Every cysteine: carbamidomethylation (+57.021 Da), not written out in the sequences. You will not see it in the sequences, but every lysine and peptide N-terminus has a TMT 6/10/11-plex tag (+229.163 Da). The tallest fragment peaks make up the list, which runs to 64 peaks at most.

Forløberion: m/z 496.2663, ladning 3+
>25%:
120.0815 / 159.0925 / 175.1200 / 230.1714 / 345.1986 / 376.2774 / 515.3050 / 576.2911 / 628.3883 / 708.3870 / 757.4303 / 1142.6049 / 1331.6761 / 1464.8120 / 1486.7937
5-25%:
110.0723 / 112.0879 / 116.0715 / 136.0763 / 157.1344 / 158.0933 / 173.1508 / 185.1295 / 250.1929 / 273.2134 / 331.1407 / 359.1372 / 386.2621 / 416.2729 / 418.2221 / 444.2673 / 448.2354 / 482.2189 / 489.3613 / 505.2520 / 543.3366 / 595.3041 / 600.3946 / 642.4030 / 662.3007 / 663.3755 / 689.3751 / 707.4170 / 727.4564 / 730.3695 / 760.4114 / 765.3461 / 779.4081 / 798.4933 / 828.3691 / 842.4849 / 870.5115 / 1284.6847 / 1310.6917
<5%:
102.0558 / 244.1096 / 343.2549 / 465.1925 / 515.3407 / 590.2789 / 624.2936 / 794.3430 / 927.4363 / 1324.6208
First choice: DVVVDIICFR + a sodium ion in place of a proton (+21.982 Da) (site open)
Estimated probability: 90%
Other contenders: nothing close
Observed mass: 1485.777 Da
Identified fragments: 112.0879 = imm(R-NH3), 120.0815 = imm(F), 158.0933 = y1-NH3, 175.1200 = y1, 230.1714 = whole tag, 345.1986 = b1, 416.2729 = a2, 444.2673 = b2, 465.1925 = y3-NH3, 482.2189 = y3, 515.3407 = a3, 543.3366 = b3, 595.3041 = y4, 642.4030 = b4, 708.3870 = y5, 779.4081 = b5, 828.3691 = y6-NH3, 927.4363 = y7-NH3, 1142.6049 = y9, 1486.7937 = precursor

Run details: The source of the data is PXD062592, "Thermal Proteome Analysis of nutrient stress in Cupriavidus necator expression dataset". Taxonomy: Cupriavidus necator H16. Recorded for this sample: strain: H16; material: cells. Protease used: trypsin. Run on Q Exactive. Fragment m/z values are singly charged equivalents where a charge could be assigned, and as recorded otherwise.